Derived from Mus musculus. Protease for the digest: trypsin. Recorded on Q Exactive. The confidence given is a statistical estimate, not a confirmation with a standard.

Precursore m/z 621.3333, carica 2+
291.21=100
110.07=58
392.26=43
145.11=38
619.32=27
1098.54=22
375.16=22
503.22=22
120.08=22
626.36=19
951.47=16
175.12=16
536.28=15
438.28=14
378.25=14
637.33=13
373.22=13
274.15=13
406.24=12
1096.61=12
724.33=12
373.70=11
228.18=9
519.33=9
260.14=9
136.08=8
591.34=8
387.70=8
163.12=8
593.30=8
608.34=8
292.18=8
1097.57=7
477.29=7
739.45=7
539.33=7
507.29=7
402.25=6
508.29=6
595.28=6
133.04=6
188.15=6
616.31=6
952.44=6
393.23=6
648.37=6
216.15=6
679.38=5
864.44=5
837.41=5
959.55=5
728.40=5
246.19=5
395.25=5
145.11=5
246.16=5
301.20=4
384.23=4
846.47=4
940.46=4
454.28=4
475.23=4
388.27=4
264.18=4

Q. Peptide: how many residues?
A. 8 residues.

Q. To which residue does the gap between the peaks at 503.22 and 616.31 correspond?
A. Between the peaks lies a gap of 113.09, matching leucine or isoleucine (L/I), for which the residue mass is 113.08.

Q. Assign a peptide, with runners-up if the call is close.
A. (itraq4)-DDQISTFK(itraq4), probability 0.99

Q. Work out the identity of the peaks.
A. imm(F) at 120.08, cleaved tag at 145.11, b(1) at 260.14, y(1) at 291.21, b(2) at 375.16, y(2) at 438.28, a(3) at 475.23, b(3) at 503.22, y(3) at 539.33, b(4) at 616.31, y(4) at 626.36, y(5) at 739.45

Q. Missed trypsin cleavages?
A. None present.

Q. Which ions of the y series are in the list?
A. y1, y2, y3, y4 and y5.

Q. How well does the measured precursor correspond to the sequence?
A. The computed m/z is 621.3344; the error is therefore -1.8 ppm.

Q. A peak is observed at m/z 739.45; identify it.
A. m/z 739.45 is due to y(5), that is, the last 5 residues (ISTFK), charge 1+.